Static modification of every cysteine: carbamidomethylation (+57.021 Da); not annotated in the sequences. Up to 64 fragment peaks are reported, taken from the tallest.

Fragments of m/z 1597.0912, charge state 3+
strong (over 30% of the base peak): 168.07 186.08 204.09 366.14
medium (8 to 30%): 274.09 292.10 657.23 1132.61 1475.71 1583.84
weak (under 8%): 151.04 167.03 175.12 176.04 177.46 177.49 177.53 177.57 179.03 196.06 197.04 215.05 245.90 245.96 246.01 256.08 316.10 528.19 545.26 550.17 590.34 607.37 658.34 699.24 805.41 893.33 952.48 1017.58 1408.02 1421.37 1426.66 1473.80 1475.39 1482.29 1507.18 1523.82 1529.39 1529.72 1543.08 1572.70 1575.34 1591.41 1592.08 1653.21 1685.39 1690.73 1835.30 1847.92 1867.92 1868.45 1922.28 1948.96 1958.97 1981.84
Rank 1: not identified

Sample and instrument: Recorded for this sample: material: plasma. enzyme=trypsin. Note that fragmentation was by HCD.